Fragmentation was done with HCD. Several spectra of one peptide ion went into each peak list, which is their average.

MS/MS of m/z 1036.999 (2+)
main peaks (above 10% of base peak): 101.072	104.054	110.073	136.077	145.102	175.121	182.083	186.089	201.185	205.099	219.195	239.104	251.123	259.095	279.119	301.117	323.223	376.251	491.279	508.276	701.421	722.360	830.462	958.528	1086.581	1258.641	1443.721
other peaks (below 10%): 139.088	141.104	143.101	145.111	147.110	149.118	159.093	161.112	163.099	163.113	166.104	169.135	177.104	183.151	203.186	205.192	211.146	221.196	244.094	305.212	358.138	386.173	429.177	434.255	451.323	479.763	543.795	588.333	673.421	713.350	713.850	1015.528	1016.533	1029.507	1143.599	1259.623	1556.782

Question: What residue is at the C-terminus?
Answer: Y (tyrosine).

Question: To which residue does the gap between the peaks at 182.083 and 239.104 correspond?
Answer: The two peaks differ by 57.021; this matches glycine (G), residue mass 57.021.

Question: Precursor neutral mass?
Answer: Multiplying (m/z − 1.00728) by 2 gives a neutral mass of 2071.983 Da.

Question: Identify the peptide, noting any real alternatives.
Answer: (+304.21)-ADPLEQGAGDQGLMFGY
Chance of being right: 0.99

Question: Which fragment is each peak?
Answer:
101.072 → imm(Q)
104.054 → imm(M)
136.077 → imm(Y)
177.104 → internal FG-CO
182.083 → y(1)
183.151 → internal PL-CO
186.089 → internal QG
205.099 → internal FG
211.146 → internal PL
239.104 → y(2)
244.094 → internal DQ
251.123 → internal MF-CO
279.119 → internal MF
301.117 → internal GDQ
305.212 → cleaved tag
358.138 → internal GDQG
376.251 → b(1)
386.173 → y(3)
491.279 → b(2)
588.333 → b(3)
673.421 → a(4)
701.421 → b(4)
830.462 → b(5)
958.528 → b(6)
1015.528 → b(7)
1016.533 → b(7) isotope
1086.581 → b(8)
1143.599 → b(9)
1258.641 → b(10)
1259.623 → b(10) isotope
1443.721 → b(12)
1556.782 → b(13)

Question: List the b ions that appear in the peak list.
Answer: b1, b2, b3, b4, b5, b6, b7, b8, b9, b10, b12 and b13.

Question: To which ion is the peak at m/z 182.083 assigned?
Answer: Peak m/z 182.083 -> y(1): the last residue (Y), charge 1+.

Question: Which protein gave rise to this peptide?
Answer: S-adenosylmethionine synthase (metK, P0A817), residues 110 to 126.

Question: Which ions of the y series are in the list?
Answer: y1, y2 and y3.